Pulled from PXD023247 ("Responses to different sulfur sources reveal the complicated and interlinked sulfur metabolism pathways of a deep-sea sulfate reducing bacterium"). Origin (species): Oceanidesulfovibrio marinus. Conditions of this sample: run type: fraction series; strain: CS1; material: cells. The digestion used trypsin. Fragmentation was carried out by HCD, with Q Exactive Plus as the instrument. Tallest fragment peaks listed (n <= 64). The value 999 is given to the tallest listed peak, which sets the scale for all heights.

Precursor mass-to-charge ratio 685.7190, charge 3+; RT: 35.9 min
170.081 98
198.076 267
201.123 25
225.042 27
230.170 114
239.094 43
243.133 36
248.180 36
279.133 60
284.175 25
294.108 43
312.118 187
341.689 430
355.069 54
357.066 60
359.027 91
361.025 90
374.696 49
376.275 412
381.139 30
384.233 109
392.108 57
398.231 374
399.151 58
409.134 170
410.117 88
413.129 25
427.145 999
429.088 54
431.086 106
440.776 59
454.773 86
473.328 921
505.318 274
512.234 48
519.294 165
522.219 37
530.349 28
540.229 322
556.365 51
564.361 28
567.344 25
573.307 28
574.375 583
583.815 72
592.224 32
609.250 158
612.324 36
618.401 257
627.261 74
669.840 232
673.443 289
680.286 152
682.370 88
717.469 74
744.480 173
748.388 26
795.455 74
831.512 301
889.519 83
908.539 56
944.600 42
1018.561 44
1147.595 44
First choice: [TMT6plex]-VTHDLIQ[Deamidated]EGDVIEK[TMT6plex]
Estimated confidence: 0.99
Formula: C85[13C]8H153N19[15N]2O30; Monoisotopic mass: 2054.1301 Da; Precursor mass error: +2.4 ppm; Observed mass: 2054.135 Da
Fragment ions: y1 = 376.275; y2 = 505.318; y3 = 618.401; y4 = 717.469; y6 = 889.519; y7 = 1018.561; y8 = 1147.595; b3 = 567.344; b3(2+) = 284.175; b4 = 682.370; b4(2+) = 341.689; b5 = 795.455; b5(2+) = 398.231; b6 = 908.539; b6(2+) = 454.773; b7(2+) = 519.294; b8(2+) = 583.815; b9(2+) = 612.324; b10(2+) = 669.840; cleaved tag = 230.170